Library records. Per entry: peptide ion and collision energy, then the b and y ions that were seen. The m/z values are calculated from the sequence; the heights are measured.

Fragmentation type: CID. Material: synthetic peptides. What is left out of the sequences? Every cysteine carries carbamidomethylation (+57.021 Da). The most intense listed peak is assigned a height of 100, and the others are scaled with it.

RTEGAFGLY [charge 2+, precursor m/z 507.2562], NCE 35
```text
mass_to_charge 182.081 y 46 annotation y1
mass_to_charge 258.132 y 2 annotation b5++
mass_to_charge 258.156 y 2 annotation b2
mass_to_charge 295.165 y 11 annotation y2
mass_to_charge 331.666 y 1 annotation b6++
mass_to_charge 352.187 y 13 annotation y3
mass_to_charge 360.177 y 6 annotation b7++
mass_to_charge 387.199 y 2 annotation b3
mass_to_charge 416.719 y 61 annotation b8++
mass_to_charge 444.220 y 1 annotation b4
mass_to_charge 499.255 y 17 annotation y4
mass_to_charge 515.257 y 19 annotation b5
mass_to_charge 570.292 y 1 annotation y5
mass_to_charge 627.314 y 1 annotation y6
mass_to_charge 662.326 y 27 annotation b6
mass_to_charge 719.347 y 32 annotation b7
mass_to_charge 756.356 y 2 annotation y7
mass_to_charge 832.431 y 100 annotation b8
mass_to_charge 857.404 y 1 annotation y8
```

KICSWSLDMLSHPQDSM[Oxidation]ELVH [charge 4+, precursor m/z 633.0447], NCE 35
```text
mass_to_charge 242.186 y 2 annotation b2
mass_to_charge 245.128 y 1 annotation b4++
mass_to_charge 249.140 y 1 annotation y4++
mass_to_charge 255.145 y 1 annotation y2
mass_to_charge 322.657 y 1 annotation y5++
mass_to_charge 338.168 y 4 annotation b5++
mass_to_charge 366.173 y 1 annotation y6++
mass_to_charge 368.229 y 3 annotation y3
mass_to_charge 381.684 y 4 annotation b6++
mass_to_charge 402.217 y 6 annotation b3
mass_to_charge 403.517 y 2 annotation y10+++
mass_to_charge 438.226 y 4 annotation b7++
mass_to_charge 470.222 y 2 annotation y12+++
mass_to_charge 489.249 y 5 annotation b4
mass_to_charge 495.739 y 8 annotation b8++
mass_to_charge 497.272 y 7 annotation y4
mass_to_charge 513.903 y 3 annotation y13+++
mass_to_charge 519.251 y 2 annotation b13+++
mass_to_charge 536.242 y 6 annotation y9++
mass_to_charge 552.245 y 29 annotation y14+++
mass_to_charge 561.260 y 11 annotation b9++
mass_to_charge 600.280 y 5 annotation b15+++
mass_to_charge 604.772 y 8 annotation y10++
mass_to_charge 617.802 y 28 annotation b10++
mass_to_charge 618.950 y 26 annotation y16+++
mass_to_charge 644.307 y 2 annotation y5
mass_to_charge 648.288 y 37 annotation y11++
mass_to_charge 661.318 y 6 annotation b11++
mass_to_charge 675.328 y 17 annotation b5
mass_to_charge 678.302 y 4 annotation b17+++
mass_to_charge 680.977 y 5 annotation y17+++
mass_to_charge 704.830 y 30 annotation y12++
mass_to_charge 721.317 y 4 annotation b18+++
mass_to_charge 731.339 y 4 annotation y6
mass_to_charge 759.011 y 3 annotation b19+++
mass_to_charge 762.360 y 24 annotation b6
mass_to_charge 763.331 y 16 annotation y19+++
mass_to_charge 770.350 y 35 annotation y13++
mass_to_charge 778.373 y 3 annotation b13++
mass_to_charge 792.034 y 4 annotation b20+++
mass_to_charge 801.026 y 7 annotation y20+++
mass_to_charge 827.864 y 100 annotation y14++
mass_to_charge 842.403 y 2 annotation b14++
mass_to_charge 846.366 y 3 annotation y7
mass_to_charge 875.444 y 15 annotation b7
mass_to_charge 884.406 y 19 annotation y15++
mass_to_charge 899.916 y 2 annotation b15++
mass_to_charge 927.922 y 10 annotation y16++
mass_to_charge 943.432 y 2 annotation b16++
mass_to_charge 974.425 y 1 annotation y8
mass_to_charge 990.471 y 5 annotation b8
mass_to_charge 1016.950 y 1 annotation b17++
mass_to_charge 1064.477 y 1 annotation y18++
mass_to_charge 1071.478 y 1 annotation y9
mass_to_charge 1081.471 y 1 annotation b18++
mass_to_charge 1121.512 y 2 annotation b9
mass_to_charge 1144.493 y 1 annotation y19++
mass_to_charge 1187.547 y 1 annotation b20++
mass_to_charge 1201.035 y 1 annotation y20++
mass_to_charge 1208.536 y 1 annotation y10
mass_to_charge 1234.596 y 1 annotation b10
mass_to_charge 1321.628 y 1 annotation b11
```

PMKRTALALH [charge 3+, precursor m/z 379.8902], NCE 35
```text
mass_to_charge 135.084 y 1 annotation y2++
mass_to_charge 156.077 y 51 annotation y1
mass_to_charge 227.145 y 1 annotation y4++
mass_to_charge 229.101 y 6 annotation b2
mass_to_charge 257.152 y 2 annotation b4++
mass_to_charge 262.663 y 2 annotation y5++
mass_to_charge 269.161 y 10 annotation y2
mass_to_charge 307.676 y 2 annotation b5++
mass_to_charge 313.187 y 3 annotation y6++
mass_to_charge 340.198 y 9 annotation y3
mass_to_charge 343.194 y 11 annotation b6++
mass_to_charge 391.238 y 6 annotation y7++
mass_to_charge 399.736 y 13 annotation b7++
mass_to_charge 435.255 y 27 annotation b8++
mass_to_charge 453.282 y 9 annotation y4
mass_to_charge 455.285 y 69 annotation y8++
mass_to_charge 491.797 y 58 annotation b9++
mass_to_charge 513.297 y 12 annotation b4
mass_to_charge 520.805 y 100 annotation y9++
mass_to_charge 524.319 y 3 annotation y5
mass_to_charge 614.344 y 1 annotation b5
mass_to_charge 625.367 y 6 annotation y6
mass_to_charge 685.381 y 2 annotation b6
mass_to_charge 781.468 y 1 annotation y7
mass_to_charge 798.465 y 3 annotation b7
mass_to_charge 869.503 y 3 annotation b8
mass_to_charge 909.563 y 1 annotation y8
mass_to_charge 982.587 y 1 annotation b9
```

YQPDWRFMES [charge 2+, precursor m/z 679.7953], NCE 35
```text
mass_to_charge 235.092 y 1 annotation y2
mass_to_charge 292.129 y 34 annotation b2
mass_to_charge 335.155 y 1 annotation y5++
mass_to_charge 366.133 y 3 annotation y3
mass_to_charge 389.182 y 1 annotation b3
mass_to_charge 428.195 y 2 annotation y6++
mass_to_charge 497.233 y 2 annotation b7++
mass_to_charge 504.209 y 3 annotation b4
mass_to_charge 513.201 y 3 annotation y4
mass_to_charge 534.234 y 29 annotation y8++
mass_to_charge 562.753 y 6 annotation b8++
mass_to_charge 598.264 y 4 annotation y9++
mass_to_charge 627.274 y 44 annotation b9++
mass_to_charge 669.302 y 3 annotation y5
mass_to_charge 690.288 y 1 annotation b5
mass_to_charge 846.389 y 3 annotation b6
mass_to_charge 855.382 y 7 annotation y6
mass_to_charge 970.409 y 2 annotation y7
mass_to_charge 993.458 y 2 annotation b7
mass_to_charge 1067.462 y 100 annotation y8
mass_to_charge 1124.498 y 3 annotation b8
mass_to_charge 1195.520 y 1 annotation y9
mass_to_charge 1253.541 y 1 annotation b9
```

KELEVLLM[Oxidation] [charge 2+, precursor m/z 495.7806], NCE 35
```text
mass_to_charge 166.053 y 33 annotation y1
mass_to_charge 258.145 y 4 annotation b2
mass_to_charge 279.137 y 58 annotation y2
mass_to_charge 356.716 y 1 annotation b6++
mass_to_charge 371.229 y 9 annotation b3
mass_to_charge 392.221 y 80 annotation y3
mass_to_charge 413.258 y 2 annotation b7++
mass_to_charge 491.290 y 1 annotation y4
mass_to_charge 500.271 y 1 annotation b4
mass_to_charge 599.340 y 91 annotation b5
mass_to_charge 620.332 y 9 annotation y5
mass_to_charge 712.424 y 62 annotation b6
mass_to_charge 733.416 y 4 annotation y6
mass_to_charge 825.508 y 100 annotation b7
mass_to_charge 862.459 y 1 annotation y7
```

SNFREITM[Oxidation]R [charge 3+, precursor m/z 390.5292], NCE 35
```text
mass_to_charge 161.581 y 1 annotation y2++
mass_to_charge 175.119 y 2 annotation y1
mass_to_charge 202.082 y 24 annotation b2
mass_to_charge 212.105 y 6 annotation y3++
mass_to_charge 253.130 y 1 annotation b4++
mass_to_charge 268.647 y 4 annotation y4++
mass_to_charge 317.651 y 3 annotation b5++
mass_to_charge 322.154 y 7 annotation y2
mass_to_charge 333.168 y 1 annotation y5++
mass_to_charge 349.151 y 2 annotation b3
mass_to_charge 374.193 y 9 annotation b6++
mass_to_charge 411.219 y 15 annotation y6++
mass_to_charge 423.202 y 58 annotation y3
mass_to_charge 484.753 y 100 annotation y7++
mass_to_charge 498.234 y 1 annotation b8++
mass_to_charge 505.252 y 1 annotation b4
mass_to_charge 536.286 y 10 annotation y4
mass_to_charge 541.774 y 15 annotation y8++
mass_to_charge 634.294 y 4 annotation b5
mass_to_charge 665.329 y 1 annotation y5
mass_to_charge 747.378 y 1 annotation b6
mass_to_charge 848.426 y 1 annotation b7
```

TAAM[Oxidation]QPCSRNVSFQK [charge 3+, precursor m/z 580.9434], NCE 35
```text
mass_to_charge 173.092 y 2 annotation b2
mass_to_charge 244.129 y 3 annotation b3
mass_to_charge 255.140 y 1 annotation y4++
mass_to_charge 275.171 y 1 annotation y2
mass_to_charge 391.165 y 2 annotation b4
mass_to_charge 422.240 y 1 annotation y3
mass_to_charge 483.262 y 2 annotation y8++
mass_to_charge 509.272 y 3 annotation y4
mass_to_charge 510.223 y 5 annotation b9++
mass_to_charge 519.223 y 5 annotation b5
mass_to_charge 563.277 y 9 annotation y9++
mass_to_charge 567.245 y 1 annotation b10++
mass_to_charge 608.340 y 2 annotation y5
mass_to_charge 611.803 y 37 annotation y10++
mass_to_charge 616.779 y 3 annotation b11++
mass_to_charge 660.295 y 1 annotation b12++
mass_to_charge 675.833 y 23 annotation y11++
mass_to_charge 722.383 y 2 annotation y6
mass_to_charge 733.829 y 1 annotation b13++
mass_to_charge 749.350 y 29 annotation y12++
mass_to_charge 776.307 y 2 annotation b7
mass_to_charge 784.869 y 100 annotation y13++
mass_to_charge 797.859 y 1 annotation b14++
mass_to_charge 820.388 y 3 annotation y14++
mass_to_charge 878.484 y 1 annotation y7
mass_to_charge 965.516 y 1 annotation y8
mass_to_charge 1222.600 y 1 annotation y10
mass_to_charge 1232.551 y 1 annotation b11
```

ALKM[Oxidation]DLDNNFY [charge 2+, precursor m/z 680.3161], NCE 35
```text
mass_to_charge 288.147 y 1 annotation b5++
mass_to_charge 313.223 y 2 annotation b3
mass_to_charge 329.150 y 25 annotation y2
mass_to_charge 402.202 y 1 annotation b7++
mass_to_charge 443.193 y 4 annotation y3
mass_to_charge 459.223 y 2 annotation b8++
mass_to_charge 460.259 y 5 annotation b4
mass_to_charge 516.245 y 16 annotation b9++
mass_to_charge 557.235 y 17 annotation y4
mass_to_charge 588.255 y 7 annotation y9++
mass_to_charge 589.779 y 100 annotation b10++
mass_to_charge 644.798 y 3 annotation y10++
mass_to_charge 688.370 y 21 annotation b6
mass_to_charge 785.346 y 8 annotation y6
mass_to_charge 803.397 y 27 annotation b7
mass_to_charge 900.373 y 6 annotation y7
mass_to_charge 917.440 y 12 annotation b8
mass_to_charge 1031.483 y 35 annotation b9
mass_to_charge 1047.409 y 8 annotation y8
mass_to_charge 1175.504 y 11 annotation y9
mass_to_charge 1178.551 y 7 annotation b10
mass_to_charge 1288.588 y 1 annotation y10
```

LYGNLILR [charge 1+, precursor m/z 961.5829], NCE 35
```text
mass_to_charge 277.155 y 3 annotation b2
mass_to_charge 288.203 y 18 annotation y2
mass_to_charge 334.176 y 13 annotation b3
mass_to_charge 401.287 y 38 annotation y3
mass_to_charge 448.219 y 62 annotation b4
mass_to_charge 514.371 y 38 annotation y4
mass_to_charge 561.303 y 100 annotation b5
mass_to_charge 628.414 y 33 annotation y5
mass_to_charge 674.387 y 87 annotation b6
mass_to_charge 685.436 y 61 annotation y6
mass_to_charge 787.471 y 26 annotation b7
mass_to_charge 848.499 y 3 annotation y7
```

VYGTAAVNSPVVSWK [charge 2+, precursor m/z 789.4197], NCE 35
```text
mass_to_charge 263.139 y 3 annotation b2
mass_to_charge 320.160 y 2 annotation b3
mass_to_charge 333.192 y 3 annotation y2
mass_to_charge 420.224 y 20 annotation y3
mass_to_charge 421.208 y 9 annotation b4
mass_to_charge 492.245 y 10 annotation b5
mass_to_charge 508.282 y 1 annotation y9++
mass_to_charge 519.293 y 22 annotation y4
mass_to_charge 543.801 y 1 annotation y10++
mass_to_charge 563.282 y 17 annotation b6
mass_to_charge 579.319 y 2 annotation y11++
mass_to_charge 618.361 y 7 annotation y5
mass_to_charge 629.843 y 3 annotation y12++
mass_to_charge 658.354 y 10 annotation y13++
mass_to_charge 662.351 y 29 annotation b7
mass_to_charge 715.414 y 40 annotation y6
mass_to_charge 739.886 y 7 annotation y14++
mass_to_charge 776.394 y 12 annotation b8
mass_to_charge 802.446 y 39 annotation y7
mass_to_charge 863.426 y 14 annotation b9
mass_to_charge 916.489 y 100 annotation y8
mass_to_charge 960.479 y 1 annotation b10
mass_to_charge 1015.557 y 54 annotation y9
mass_to_charge 1059.547 y 13 annotation b11
mass_to_charge 1086.594 y 50 annotation y10
mass_to_charge 1157.631 y 23 annotation y11
mass_to_charge 1158.615 y 29 annotation b12
mass_to_charge 1245.647 y 5 annotation b13
mass_to_charge 1258.679 y 4 annotation y12
mass_to_charge 1315.700 y 12 annotation y13
mass_to_charge 1431.727 y 17 annotation b14
mass_to_charge 1478.764 y 1 annotation y14
```

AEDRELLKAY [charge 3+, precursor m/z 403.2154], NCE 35
```text
mass_to_charge 182.081 y 2 annotation y1
mass_to_charge 191.110 y 1 annotation y3++
mass_to_charge 201.087 y 9 annotation b2
mass_to_charge 236.611 y 1 annotation b4++
mass_to_charge 247.652 y 1 annotation y4++
mass_to_charge 253.118 y 1 annotation y2
mass_to_charge 301.132 y 2 annotation b5++
mass_to_charge 304.194 y 2 annotation y5++
mass_to_charge 316.114 y 1 annotation b3
mass_to_charge 357.674 y 6 annotation b6++
mass_to_charge 368.716 y 1 annotation y6++
mass_to_charge 381.213 y 3 annotation y3
mass_to_charge 414.217 y 1 annotation b7++
mass_to_charge 446.766 y 2 annotation y7++
mass_to_charge 472.215 y 1 annotation b4
mass_to_charge 478.264 y 1 annotation b8++
mass_to_charge 494.297 y 12 annotation y4
mass_to_charge 504.280 y 100 annotation y8++
mass_to_charge 513.783 y 4 annotation b9++
mass_to_charge 568.801 y 15 annotation y9++
mass_to_charge 601.258 y 2 annotation b5
mass_to_charge 607.381 y 2 annotation y5
mass_to_charge 714.342 y 1 annotation b6
mass_to_charge 736.424 y 1 annotation y6
mass_to_charge 827.426 y 1 annotation b7
mass_to_charge 955.521 y 1 annotation b8
```